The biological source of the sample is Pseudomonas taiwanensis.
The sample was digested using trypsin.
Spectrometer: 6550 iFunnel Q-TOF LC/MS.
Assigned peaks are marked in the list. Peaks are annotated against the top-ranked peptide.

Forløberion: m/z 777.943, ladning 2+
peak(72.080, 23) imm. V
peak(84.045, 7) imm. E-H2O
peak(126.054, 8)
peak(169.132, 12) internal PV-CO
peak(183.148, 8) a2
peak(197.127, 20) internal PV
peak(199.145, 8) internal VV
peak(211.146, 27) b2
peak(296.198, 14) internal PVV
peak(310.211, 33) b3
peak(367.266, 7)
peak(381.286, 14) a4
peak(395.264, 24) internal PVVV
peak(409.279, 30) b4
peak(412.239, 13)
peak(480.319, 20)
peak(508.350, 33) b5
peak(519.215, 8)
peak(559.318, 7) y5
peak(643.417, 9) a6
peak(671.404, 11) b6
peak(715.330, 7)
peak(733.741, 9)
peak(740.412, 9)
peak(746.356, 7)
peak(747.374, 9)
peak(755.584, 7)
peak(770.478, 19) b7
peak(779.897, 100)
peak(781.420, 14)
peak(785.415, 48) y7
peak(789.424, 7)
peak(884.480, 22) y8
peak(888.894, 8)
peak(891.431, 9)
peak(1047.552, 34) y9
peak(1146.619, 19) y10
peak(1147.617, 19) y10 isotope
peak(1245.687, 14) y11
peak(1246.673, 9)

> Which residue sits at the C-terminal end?
Arginine (R).

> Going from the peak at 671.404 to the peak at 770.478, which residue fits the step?
The residue mass of valine (V) is 99.068, which matches the gap of 99.074.

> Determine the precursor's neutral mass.
Evaluating 2 × (m/z − 1.00728) gives 1553.871 Da.

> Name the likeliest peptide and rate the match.
LPVVVYVPEGVEVR
Probability: 99%

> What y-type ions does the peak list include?
y5, y7, y8, y9, y10 and y11.

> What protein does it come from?
Ecotin (eco, A0ABR6V5I1), residues 130 to 143.